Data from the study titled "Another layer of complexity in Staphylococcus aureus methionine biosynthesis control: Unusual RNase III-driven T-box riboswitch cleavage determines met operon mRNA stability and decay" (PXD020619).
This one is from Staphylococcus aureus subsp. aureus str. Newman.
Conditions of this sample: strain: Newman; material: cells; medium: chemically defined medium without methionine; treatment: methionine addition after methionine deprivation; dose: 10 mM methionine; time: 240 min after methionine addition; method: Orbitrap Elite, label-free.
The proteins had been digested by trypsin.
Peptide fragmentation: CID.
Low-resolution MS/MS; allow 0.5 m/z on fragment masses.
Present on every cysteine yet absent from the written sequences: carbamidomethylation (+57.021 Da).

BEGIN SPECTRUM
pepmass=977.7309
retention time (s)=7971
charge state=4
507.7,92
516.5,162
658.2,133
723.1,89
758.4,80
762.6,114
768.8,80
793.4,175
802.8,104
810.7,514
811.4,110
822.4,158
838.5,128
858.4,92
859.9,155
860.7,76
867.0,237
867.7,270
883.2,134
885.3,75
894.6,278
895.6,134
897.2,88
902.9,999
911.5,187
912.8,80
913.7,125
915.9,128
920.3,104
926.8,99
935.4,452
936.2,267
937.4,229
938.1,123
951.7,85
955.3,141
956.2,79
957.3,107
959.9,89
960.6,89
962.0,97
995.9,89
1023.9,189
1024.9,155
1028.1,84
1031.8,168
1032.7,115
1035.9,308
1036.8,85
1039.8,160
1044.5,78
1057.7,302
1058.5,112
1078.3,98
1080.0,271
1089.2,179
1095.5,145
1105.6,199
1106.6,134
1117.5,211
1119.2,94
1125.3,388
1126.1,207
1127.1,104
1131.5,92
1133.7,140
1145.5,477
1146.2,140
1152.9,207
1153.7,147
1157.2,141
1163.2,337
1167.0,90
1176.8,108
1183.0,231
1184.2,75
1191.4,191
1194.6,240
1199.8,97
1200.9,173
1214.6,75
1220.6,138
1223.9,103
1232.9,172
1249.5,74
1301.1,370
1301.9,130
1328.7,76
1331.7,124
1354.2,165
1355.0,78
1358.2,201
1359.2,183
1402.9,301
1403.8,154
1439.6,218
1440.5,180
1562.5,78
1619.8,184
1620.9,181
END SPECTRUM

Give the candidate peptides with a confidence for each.
YSLFDITHQPELCAYVTHLPVDNYHTDAAILYK [confident, 99%]

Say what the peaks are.
516.5 -> y9++, 723.1 -> b12++, 768.8 -> y20+++, 793.4 -> y7, 802.8 -> b13++, 810.7 -> y14++, 822.4 -> b7-H2O or y21+++, 838.5 -> b14++, 894.6 -> y8, 895.6 -> y8 iso1, 902.9 -> y23+++, 935.4 -> y16++ or y24+++, 1035.9 -> y18++, 1057.7 -> y27+++, 1105.6 -> b9, 1106.6 -> b9 iso1, 1117.5 -> y19++, 1125.3 -> b29+++, 1145.5 -> b19++, 1152.9 -> y20++, 1194.6 -> y10, 1232.9 -> y21++, 1301.1 -> b22++, 1331.7 -> b11, 1619.8 -> y14, 1620.9 -> y14 iso1

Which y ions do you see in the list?
y7, y8, y9, y10, y14, y18, y19, y20, y21, y23 and y27.